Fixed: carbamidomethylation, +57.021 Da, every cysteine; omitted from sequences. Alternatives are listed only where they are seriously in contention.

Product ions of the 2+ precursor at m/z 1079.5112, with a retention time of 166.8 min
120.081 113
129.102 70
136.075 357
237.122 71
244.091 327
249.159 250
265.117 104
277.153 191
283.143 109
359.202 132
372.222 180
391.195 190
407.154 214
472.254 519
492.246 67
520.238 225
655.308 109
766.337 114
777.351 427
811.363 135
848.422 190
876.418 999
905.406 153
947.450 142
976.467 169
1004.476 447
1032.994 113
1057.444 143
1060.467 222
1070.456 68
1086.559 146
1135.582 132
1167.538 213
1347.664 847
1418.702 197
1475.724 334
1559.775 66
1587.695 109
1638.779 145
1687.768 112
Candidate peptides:
1. YLNEYGAPDAGGLEHVPLGW, probable, 90%
PTMs: none
Mass error: -4.1 ppm
Matched intensity: 48%
Bond coverage: 9 of 19
Source protein: N-acetylglucosamine-6-sulfatase (GNS, P15586)
Location: 150-169
Taxon: Homo sapiens
Measured neutral mass: 2157.008 Da
Assigned peaks: Imm-Y 136.075, internal NE 244.091, a2 249.159, b2 277.153, b3 391.195, internal NEY 407.154, y4 472.254, a4 492.246, b4 520.238, b7 811.363, y11 1135.582, y13 1347.664, y14 1418.702, y15 1475.724, b15 1587.695, y16 1638.779

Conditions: Organism of origin: Homo sapiens. The study compares the secreted proteins (secretome) of parental MDA-MB-231 breast cancer cells and a bone-tropic subclone (1833). Both were grown under normoxia or hypoxia for 24 h. Conditioned media were analysed by label-free proteomics (two repeats) and by SILAC with standard and reverse labelling (two repeats). Experimental condition: material: conditioned medium (secretome); treatment: normoxia (21% oxygen); time: 24 h; medium: serum-free DMEM; method: SILAC (heavy R10/K8 and light R0/K0, mixed 1:1); silac mix: bone tropic heavy, parental light. The technique used to fragment the peptides was HCD.